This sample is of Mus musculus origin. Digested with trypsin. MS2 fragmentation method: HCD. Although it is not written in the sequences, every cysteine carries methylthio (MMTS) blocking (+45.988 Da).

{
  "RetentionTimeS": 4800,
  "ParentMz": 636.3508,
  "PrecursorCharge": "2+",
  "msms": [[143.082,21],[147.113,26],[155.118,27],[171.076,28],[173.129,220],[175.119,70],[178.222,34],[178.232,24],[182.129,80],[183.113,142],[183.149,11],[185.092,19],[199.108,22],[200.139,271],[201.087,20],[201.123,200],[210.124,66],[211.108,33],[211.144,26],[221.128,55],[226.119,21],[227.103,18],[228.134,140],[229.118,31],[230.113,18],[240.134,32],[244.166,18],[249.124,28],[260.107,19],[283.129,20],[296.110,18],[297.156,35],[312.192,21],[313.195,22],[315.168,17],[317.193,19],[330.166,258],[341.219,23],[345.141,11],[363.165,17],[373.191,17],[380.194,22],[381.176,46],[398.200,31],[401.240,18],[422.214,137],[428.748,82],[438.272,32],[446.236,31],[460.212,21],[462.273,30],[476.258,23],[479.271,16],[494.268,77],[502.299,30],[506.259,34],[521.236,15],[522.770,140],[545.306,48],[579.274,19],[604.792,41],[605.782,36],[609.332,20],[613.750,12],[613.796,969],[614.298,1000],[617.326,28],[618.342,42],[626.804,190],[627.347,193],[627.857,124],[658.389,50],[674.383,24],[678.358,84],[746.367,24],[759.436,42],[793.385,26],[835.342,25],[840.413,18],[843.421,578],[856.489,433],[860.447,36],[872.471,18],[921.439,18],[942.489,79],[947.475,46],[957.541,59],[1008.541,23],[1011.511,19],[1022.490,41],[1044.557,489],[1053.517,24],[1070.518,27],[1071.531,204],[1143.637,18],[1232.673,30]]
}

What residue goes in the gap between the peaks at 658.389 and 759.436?
The separation is 101.047, consistent with threonine (T) at residue mass 101.048.

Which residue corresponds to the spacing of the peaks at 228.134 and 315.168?
They sit 87.034 apart, and that matches serine (S) (residue mass 87.032).

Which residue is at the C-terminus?
R, arginine.

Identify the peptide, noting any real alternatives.
QVSTPTLVEAAR
Probability correct: 0.99

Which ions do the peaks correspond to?
175.12	y1
200.14	a2
210.12	b2-H2O
211.11	b2-NH3
228.13	b2
297.16	b3-H2O
312.19	int PTL
315.17	b3
317.19	y3
398.20	b4-H2O
428.75	y8 2+
446.24	y4
479.27	y9 2+
545.31	y5
627.35	precursor-H2O 2+
658.39	y6
759.44	y7
856.49	y8
957.54	y9
1008.54	b10-H2O
1143.64	y11